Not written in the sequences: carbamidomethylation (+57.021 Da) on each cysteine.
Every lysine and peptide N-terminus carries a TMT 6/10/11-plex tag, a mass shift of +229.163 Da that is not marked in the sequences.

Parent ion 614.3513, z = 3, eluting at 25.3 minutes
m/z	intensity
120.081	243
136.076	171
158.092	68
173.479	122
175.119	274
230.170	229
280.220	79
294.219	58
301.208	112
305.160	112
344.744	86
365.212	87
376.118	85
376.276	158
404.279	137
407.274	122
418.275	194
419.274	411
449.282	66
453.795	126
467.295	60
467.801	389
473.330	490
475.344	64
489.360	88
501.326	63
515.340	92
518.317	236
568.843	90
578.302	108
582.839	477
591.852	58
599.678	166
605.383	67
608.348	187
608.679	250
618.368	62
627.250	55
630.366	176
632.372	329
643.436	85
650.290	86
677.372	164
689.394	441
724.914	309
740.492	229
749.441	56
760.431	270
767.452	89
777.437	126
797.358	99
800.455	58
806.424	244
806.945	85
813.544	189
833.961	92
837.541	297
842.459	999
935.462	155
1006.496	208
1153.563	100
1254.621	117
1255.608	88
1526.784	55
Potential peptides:
- KTFAEEVNAAFR - firm, 99%
Mods: only the fixed ones
Formula: C78[13C]8H135N19[15N]2O23
Error: +3.9 ppm
Share of listed intensity explained: 46%
Backbone bonds with an ion: 11 of 11
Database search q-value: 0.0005
Protein match: Glyceraldehyde-3-phosphate dehydrogenase A, chloroplastic (GAPA, P50362)
Protein positions: 289-300
Precursor neutral mass: 1840.032 Da
Stretches of unproven order: none
Identified fragments: imm F at 120.081, y1-NH3 at 158.092, y1 at 175.119, whole tag at 230.170, b1++ at 294.219, y2-NH3 at 305.160, b2++ at 344.744, b3++ at 418.275, b4++ at 453.795, b5++ at 518.317, y5 at 578.302, b6++ at 582.839, precursor-H2O+++ at 608.348, precursor-NH3+++ at 608.679, b7++ at 632.372, y6 at 677.372, b8++ at 689.394, b9++ at 724.914, b10++ at 760.431, y7 at 806.424, b11++ at 833.961, y8 at 935.462, y9 at 1006.496, y10 at 1153.563, y11 at 1254.621

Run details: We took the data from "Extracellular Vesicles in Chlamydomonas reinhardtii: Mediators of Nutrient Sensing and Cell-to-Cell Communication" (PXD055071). The sample material stems from Chlamydomonas reinhardtii. Sample details: material: extracellular vesicles from culture medium. Digestion was done with trypsin. Acquisition: HCD on Orbitrap Fusion.